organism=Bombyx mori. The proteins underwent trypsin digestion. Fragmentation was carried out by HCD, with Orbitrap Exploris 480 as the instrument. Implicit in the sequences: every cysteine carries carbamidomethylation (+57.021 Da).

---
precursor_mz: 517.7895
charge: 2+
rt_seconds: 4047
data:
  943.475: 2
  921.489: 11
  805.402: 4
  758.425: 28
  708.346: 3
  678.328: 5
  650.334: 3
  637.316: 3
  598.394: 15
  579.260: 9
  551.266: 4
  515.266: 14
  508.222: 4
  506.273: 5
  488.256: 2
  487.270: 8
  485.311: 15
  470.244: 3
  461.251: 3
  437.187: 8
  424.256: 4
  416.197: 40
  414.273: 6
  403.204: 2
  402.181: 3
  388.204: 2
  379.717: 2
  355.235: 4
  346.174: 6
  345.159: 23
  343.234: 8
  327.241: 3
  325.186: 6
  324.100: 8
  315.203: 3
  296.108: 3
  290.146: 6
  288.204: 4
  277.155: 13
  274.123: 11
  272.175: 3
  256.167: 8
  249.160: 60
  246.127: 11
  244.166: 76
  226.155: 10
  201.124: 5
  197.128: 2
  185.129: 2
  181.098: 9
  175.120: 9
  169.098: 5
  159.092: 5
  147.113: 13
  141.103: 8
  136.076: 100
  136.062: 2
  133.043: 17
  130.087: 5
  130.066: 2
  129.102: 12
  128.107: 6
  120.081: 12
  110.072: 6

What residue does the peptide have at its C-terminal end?
Lysine (K).

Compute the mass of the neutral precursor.
The m/z less the proton mass (1.00728), all multiplied by 2, is 1033.564 Da.

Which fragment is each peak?
147.113	y(1) +K
244.166	y(2) +P
343.234	y(3) +V
414.273	y(4) +A
485.311	y(5) +A
598.394	y(6) +L
758.425	y(7) +C
379.717	y(7)²⁺
921.489	y(8) +Y
461.251	y(8)²⁺
277.155	b(2) +IY
437.187	b(3) +C
129.102	y(1)-H2O
130.087	y(1)-NH3
226.155	y(2)-H2O
249.160	a(2)
185.129	int. LA
197.128	int. VP
246.127	int. CL-CO
256.167	int. LAA
274.123	int. CL
296.108	int. YC-CO
324.100	int. YC
345.159	int. CLA
355.235	int. LAAV
416.197	int. CLAA
508.222	int. YCLA
133.043	imm. C(cam)
136.076	imm. Y

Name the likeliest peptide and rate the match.
IYCLAAVPK - secure, 99%

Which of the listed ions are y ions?
y1, y2, y3, y4, y5, y6, y7 and y8.

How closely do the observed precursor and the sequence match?
Theory gives m/z 517.7888; the error is then +1.4 ppm.

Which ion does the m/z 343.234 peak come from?
m/z 343.234: y(3), the last 3 residues (VPK), charge 1+.

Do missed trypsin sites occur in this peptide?
There are none.